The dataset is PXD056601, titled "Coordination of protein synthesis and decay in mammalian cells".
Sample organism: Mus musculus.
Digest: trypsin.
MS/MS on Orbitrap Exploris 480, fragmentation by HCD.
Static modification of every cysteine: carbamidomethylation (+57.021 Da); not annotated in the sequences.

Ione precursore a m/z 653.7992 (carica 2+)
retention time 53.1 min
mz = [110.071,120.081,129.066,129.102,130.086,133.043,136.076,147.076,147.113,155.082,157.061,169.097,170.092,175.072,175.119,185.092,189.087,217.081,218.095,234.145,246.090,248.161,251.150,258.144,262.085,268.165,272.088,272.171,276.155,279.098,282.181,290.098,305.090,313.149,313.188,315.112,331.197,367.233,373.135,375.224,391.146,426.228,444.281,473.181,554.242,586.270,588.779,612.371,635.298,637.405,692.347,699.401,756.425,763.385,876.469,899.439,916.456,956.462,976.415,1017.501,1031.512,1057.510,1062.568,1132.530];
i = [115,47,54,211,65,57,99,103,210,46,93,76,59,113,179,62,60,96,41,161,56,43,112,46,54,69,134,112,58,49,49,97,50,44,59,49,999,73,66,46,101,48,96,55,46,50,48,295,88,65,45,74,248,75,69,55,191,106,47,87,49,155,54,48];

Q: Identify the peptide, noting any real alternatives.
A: SSDTCGSPALPSK
Match confidence: 0.99

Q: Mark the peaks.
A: {"331.20": "y3", "612.37": "y6", "756.43": "y8", "129.10": "y1-H2O", "147.11": "y1", "916.46": "y9", "234.15": "y2", "272.09": "b3-H2O", "175.07": "b2", "147.08": "a2", "391.15": "b4", "290.10": "b3", "217.08": "internal DT", "444.28": "y4", "157.06": "b2-H2O", "1017.50": "y10", "169.10": "internal PA", "699.40": "y7", "373.14": "b4-H2O", "130.09": "y1-NH3", "185.09": "internal SP", "189.09": "internal DT-CO", "313.19": "y3-H2O", "133.04": "C(cam) immonium", "262.09": "internal TC", "305.09": "internal CGS", "282.18": "internal PAL", "1132.53": "y11", "313.15": "internal GSPA"}

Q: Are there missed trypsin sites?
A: Missed sites: 0.

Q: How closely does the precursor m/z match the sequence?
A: The deviation from the calculated m/z of 653.8008 is -2.5 ppm.

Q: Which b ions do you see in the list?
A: b2, b3 and b4.